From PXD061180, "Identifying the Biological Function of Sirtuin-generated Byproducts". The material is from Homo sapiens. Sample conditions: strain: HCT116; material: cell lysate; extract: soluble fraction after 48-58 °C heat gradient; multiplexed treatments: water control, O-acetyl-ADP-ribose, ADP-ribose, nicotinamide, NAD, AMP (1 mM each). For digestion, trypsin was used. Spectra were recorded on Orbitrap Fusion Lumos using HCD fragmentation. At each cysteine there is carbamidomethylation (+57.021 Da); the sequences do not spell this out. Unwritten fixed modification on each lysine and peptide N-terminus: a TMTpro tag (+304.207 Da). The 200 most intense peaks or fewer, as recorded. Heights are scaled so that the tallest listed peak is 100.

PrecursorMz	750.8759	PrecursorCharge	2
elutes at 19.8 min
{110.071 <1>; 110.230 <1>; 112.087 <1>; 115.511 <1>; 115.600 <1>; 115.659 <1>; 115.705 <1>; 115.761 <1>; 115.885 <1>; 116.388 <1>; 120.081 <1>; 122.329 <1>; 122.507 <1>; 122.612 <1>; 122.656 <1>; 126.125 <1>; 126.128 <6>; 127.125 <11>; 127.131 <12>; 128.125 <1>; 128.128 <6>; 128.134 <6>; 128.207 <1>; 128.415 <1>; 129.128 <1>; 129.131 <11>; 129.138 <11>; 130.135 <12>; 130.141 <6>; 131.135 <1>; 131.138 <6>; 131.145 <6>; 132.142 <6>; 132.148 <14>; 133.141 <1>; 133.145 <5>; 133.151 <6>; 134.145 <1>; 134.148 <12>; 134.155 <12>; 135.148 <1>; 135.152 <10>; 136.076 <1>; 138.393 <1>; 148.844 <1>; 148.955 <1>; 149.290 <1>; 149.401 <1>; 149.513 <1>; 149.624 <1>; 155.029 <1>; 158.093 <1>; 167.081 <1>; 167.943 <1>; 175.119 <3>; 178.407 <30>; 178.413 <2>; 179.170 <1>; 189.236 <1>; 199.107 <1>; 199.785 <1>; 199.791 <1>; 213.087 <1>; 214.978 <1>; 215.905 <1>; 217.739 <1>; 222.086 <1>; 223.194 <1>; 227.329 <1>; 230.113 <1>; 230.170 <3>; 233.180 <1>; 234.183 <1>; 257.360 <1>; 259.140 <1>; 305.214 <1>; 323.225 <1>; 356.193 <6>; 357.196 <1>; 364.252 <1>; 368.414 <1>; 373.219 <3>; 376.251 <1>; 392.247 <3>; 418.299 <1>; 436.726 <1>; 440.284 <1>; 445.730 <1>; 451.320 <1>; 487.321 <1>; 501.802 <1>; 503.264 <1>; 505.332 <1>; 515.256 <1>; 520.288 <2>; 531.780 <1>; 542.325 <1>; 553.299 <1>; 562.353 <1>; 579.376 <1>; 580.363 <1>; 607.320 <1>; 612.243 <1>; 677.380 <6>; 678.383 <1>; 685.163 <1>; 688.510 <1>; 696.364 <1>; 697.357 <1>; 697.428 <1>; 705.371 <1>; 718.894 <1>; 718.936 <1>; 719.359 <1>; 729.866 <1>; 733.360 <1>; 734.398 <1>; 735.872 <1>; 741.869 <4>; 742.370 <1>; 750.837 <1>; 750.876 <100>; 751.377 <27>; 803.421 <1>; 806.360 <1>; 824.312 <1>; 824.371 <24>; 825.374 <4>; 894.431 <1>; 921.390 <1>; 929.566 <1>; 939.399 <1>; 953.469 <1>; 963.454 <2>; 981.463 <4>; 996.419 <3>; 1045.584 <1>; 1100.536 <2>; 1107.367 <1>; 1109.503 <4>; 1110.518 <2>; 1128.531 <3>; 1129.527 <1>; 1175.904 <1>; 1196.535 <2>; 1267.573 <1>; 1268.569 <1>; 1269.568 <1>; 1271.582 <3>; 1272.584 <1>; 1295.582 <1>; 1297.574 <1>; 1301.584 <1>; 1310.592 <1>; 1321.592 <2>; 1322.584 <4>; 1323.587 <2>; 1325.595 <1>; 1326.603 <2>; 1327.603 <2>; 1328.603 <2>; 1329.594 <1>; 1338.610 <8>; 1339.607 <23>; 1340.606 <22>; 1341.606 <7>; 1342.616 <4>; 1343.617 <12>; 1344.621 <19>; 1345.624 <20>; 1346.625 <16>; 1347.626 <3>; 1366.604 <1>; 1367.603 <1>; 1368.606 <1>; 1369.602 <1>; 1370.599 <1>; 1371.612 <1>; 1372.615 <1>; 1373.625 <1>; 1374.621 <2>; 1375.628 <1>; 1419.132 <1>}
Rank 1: SLGDGCSFPTR
Confidence: very high, 99%
Formula: C57[13C]7H102N16[15N]2O21S
Monoisotopic mass: 1499.7363 Da
Explained intensity: 61%
Backbone bonds with an ion: 9 of 10
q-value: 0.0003
Protein match: Palmitoyltransferase ZDHHC20 (ZDHHC20, Q5W0Z9)
Position in protein: 285-295
Protein's organism: Homo sapiens
Peptide ends: one end was not made by the enzyme
Order not shown by the fragments: P9-T10
Labelled peaks:
- 112.087: imm R-NH3
- 120.081: imm F
- 126.125: reporter
- 126.128: reporter
- 127.125: reporter
- 127.131: reporter
- 128.125: reporter
- 128.128: reporter
- 128.134: reporter
- 129.128: reporter
- 129.131: reporter
- 129.138: reporter
- 130.135: reporter
- 130.141: reporter
- 131.135: reporter
- 131.138: reporter
- 131.145: reporter
- 132.142: reporter
- 132.148: reporter
- 133.141: reporter
- 133.145: reporter
- 133.151: reporter
- 134.145: reporter
- 134.148: reporter
- 134.155: reporter
- 135.148: reporter
- 135.152: reporter
- 158.093: y1-NH3
- 175.119: y1
- 259.140: y2-NH3
- 305.214: intact tag
- 356.193: y3-NH3
- 357.196: y3-NH3 13C
- 364.252: a1
- 373.219: y3
- 392.247: b1
- 487.321: b2-H2O
- 503.264: y4-NH3
- 505.332: b2
- 520.288: y4
- 562.353: b3
- 607.320: y5
- 677.380: b4
- 678.383: b4 13C
- 734.398: b5
- 741.869: prec-H2O++
- 742.370: prec-H2O++ 13C
- 750.876: prec++
- 751.377: prec++ 13C
- 806.360: y7-H2O
- 824.371: y7
- 825.374: y7 13C
- 894.431: b6
- 921.390: y8-H2O
- 939.399: y8
- 953.469: a7
- 963.454: b7-H2O
- 981.463: b7
- 996.419: y9
- 1100.536: a8
- 1109.503: y10
- 1128.531: b8
- 1129.527: b8 13C